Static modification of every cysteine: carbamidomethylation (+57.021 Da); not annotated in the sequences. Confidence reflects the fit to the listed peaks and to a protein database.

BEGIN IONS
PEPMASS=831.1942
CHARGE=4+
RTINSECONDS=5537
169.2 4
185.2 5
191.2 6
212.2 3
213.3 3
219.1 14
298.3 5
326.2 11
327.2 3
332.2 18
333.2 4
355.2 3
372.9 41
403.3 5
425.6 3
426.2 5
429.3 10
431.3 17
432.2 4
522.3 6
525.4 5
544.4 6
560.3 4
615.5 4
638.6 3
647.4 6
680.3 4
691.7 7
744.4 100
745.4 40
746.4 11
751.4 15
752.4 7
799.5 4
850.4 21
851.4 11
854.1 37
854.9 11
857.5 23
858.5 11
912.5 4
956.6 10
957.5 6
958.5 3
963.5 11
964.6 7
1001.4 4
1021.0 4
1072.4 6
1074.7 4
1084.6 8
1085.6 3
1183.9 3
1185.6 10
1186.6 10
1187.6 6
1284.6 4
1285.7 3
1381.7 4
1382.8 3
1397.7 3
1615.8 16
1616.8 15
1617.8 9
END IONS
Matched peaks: 560.3: y(5) | 647.4: y(6) +S | 744.4: y(7) +P | 372.9: y(7)++ | 857.5: y(8) +L | 429.3: y(8)++ | 956.6: y(9) +V | 1084.6: y(11) +GA | 1185.6: y(12) +T | 854.1: y(17)++ | 219.1: b(2) +AF | 332.2: b(3) +L | 431.3: b(4) +V | 544.4: b(5) +I | 615.5: b(6) +A | 1615.8: b(15) | 1183.9: b(23)++ | 912.5: b(9)-H2O | 191.2: a(2) | 403.3: a(4) | 432.2: b(4) iso1 | 745.4: y(7) iso1 | 858.5: y(8) iso1 | 957.5: y(9) iso1 | 1085.6: y(11) iso1 | 1616.8: b(15) iso1
Ranking:
1) AFLVIADSLQQKDGEPPMPVTGAVLPSGNTLR | 99%
PTMs: none | Formula: C147H241N39O46S | Calculated mass: 3320.7439 Da | Mass error: +1.2 ppm | Share of listed intensity explained: 64% | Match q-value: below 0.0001 | Protein match: Protein furry homolog (Fry, E9Q8I9) | Species: Mus musculus | Neutral mass: 3320.748 Da | Order not shown by the fragments: A1-F2, D7-E15, P16-V20, G22-A23, G28-R32

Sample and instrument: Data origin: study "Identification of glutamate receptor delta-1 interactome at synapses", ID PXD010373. The sample was taken from Mus musculus. Peptides were produced with trypsin as the protease. How were the spectra acquired? On Orbitrap Fusion Lumos, using HCD. MS2 resolution: low (0.5 m/z tolerance).